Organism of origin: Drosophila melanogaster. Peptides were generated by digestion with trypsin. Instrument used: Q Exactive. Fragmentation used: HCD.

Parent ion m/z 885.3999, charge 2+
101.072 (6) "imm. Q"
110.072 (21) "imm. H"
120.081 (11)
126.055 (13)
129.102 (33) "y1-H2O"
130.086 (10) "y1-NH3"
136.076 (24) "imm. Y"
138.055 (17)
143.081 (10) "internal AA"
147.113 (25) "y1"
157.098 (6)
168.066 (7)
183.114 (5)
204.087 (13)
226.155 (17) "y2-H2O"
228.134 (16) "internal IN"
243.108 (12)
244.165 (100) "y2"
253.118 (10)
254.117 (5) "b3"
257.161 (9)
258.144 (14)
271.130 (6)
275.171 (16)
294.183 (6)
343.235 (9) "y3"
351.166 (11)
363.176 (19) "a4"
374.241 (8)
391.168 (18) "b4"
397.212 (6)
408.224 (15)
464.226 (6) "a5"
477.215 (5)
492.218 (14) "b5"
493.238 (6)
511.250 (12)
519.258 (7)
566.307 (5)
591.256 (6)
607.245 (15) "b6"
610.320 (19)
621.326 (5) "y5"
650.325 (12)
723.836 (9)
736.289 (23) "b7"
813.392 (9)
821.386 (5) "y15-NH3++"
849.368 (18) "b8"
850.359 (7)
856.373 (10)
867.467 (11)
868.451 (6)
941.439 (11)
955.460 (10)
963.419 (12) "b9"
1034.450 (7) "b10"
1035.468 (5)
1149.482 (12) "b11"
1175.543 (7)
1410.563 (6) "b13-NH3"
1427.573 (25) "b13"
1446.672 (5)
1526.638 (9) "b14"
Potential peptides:
  (-17.03)-QAAHTDEINADYDVPK	0.99
Mods: cyclisation to pyroglutamate on the N-terminus; Formula: C76H112N20O29; Precursor mass error: -2.9 ppm; Matched intensity: 57%; Bond coverage: 12 of 15; Organism: Drosophila melanogaster; Precursor neutral mass: 1768.785 Da; Residues the ladder does not order: Q1-A3, Y12-D13